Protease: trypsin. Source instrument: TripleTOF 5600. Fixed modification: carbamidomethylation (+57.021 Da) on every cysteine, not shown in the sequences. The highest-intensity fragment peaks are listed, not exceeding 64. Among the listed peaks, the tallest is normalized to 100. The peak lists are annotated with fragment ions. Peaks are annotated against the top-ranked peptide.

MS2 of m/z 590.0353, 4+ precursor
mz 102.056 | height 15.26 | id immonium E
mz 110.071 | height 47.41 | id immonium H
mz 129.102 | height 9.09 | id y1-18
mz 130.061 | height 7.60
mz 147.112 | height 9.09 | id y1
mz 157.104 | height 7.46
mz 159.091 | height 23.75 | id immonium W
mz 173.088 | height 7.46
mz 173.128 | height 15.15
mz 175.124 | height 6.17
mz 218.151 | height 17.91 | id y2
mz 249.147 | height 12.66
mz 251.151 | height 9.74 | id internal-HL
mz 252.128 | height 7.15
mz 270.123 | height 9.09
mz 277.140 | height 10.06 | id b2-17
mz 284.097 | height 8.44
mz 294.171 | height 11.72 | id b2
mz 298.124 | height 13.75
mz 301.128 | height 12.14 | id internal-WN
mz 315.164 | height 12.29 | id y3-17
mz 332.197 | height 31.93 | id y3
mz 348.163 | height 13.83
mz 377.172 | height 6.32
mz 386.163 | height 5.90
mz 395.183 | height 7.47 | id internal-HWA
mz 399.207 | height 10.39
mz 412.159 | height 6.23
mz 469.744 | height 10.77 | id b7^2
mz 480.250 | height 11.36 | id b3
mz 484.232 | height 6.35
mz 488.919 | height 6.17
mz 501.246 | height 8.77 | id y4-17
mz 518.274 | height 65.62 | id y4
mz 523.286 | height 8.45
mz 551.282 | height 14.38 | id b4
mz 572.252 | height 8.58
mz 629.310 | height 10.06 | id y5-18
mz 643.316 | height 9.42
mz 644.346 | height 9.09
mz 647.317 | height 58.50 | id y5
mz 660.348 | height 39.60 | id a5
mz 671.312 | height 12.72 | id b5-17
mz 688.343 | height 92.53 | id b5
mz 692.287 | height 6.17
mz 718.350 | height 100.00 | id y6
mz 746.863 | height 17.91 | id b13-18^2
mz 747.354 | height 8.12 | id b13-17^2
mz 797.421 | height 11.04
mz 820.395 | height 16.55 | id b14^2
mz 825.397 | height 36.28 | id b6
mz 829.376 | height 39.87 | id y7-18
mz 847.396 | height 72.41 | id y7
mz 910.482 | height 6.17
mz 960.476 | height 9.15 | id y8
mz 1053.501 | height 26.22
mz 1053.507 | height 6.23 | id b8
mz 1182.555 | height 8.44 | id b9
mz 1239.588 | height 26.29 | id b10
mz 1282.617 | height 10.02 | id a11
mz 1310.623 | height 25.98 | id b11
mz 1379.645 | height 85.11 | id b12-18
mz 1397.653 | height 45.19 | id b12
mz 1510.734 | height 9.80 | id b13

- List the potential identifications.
  RHWAHHLDEGASLEAEWNAK
Match confidence: 0.99

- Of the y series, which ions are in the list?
  y1, y2, y3, y4, y5, y6, y7 and y8.

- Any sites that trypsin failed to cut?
  The peptide has 1, after R1.